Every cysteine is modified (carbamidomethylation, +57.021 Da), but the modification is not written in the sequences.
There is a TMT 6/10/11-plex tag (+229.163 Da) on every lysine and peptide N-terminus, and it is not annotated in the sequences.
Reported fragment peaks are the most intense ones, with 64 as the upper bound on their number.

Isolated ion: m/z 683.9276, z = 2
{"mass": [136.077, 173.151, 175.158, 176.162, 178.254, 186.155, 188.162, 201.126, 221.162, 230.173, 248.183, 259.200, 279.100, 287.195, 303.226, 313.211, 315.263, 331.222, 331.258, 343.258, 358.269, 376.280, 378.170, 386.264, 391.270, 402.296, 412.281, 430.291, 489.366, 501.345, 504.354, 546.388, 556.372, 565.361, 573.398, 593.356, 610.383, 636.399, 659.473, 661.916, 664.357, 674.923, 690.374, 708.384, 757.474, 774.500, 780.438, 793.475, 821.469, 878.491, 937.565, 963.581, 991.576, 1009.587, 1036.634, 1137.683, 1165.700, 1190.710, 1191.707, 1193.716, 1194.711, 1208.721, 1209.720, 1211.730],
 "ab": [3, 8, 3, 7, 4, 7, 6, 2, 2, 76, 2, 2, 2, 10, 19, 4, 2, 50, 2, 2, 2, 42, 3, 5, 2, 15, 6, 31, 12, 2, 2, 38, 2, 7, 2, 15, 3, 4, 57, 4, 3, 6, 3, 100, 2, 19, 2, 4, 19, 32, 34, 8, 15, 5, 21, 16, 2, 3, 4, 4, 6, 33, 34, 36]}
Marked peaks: 708.384 -> b4 | 230.173 -> cleaved tag | 659.473 -> y4 | 331.222 -> b1 | 376.280 -> y1 | 546.388 -> y3 | 937.565 -> y6 | 878.491 -> b6 | 430.291 -> b2 | 1036.634 -> y7 | 774.500 -> y5 | 821.469 -> b5 | 303.226 -> a1 | 991.576 -> b7 | 593.356 -> b3 | 402.296 -> a2 | 489.366 -> y2 | 963.581 -> a7 | 565.361 -> a3 | 674.923 -> precursor-18^2 | 412.281 -> b2-18 | 793.475 -> a5 | 378.170 -> int VYD | 690.374 -> b4-18 | 136.077 -> immonium Y | 358.269 -> y1-18 | 757.474 -> y5-17 | 279.100 -> int YD
First choice: TVYDLGLK (confidence 99%)
Modified residues: only the fixed ones
Calculated monoisotopic mass: 1365.8273 Da
Precursor error: +9.7 ppm
Explained intensity: 73%
Source protein: Extracellular solute-binding protein family 1 (Dhaf_2627, B8FVE4)
Position in protein: 137-144
Measured neutral mass: 1365.841 Da
Stretches of unproven order: none

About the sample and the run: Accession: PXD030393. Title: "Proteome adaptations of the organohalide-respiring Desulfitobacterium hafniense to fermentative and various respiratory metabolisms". Species of origin: Desulfitobacterium hafniense DCB-2. Conditions of this sample: strain: DCB-2; material: cells; extract: OFF-Gel peptide fraction; fraction: 06. The digest was prepared with trypsin. The mass spectrometer used was Orbitrap Fusion Lumos, with HCD as the fragmentation method.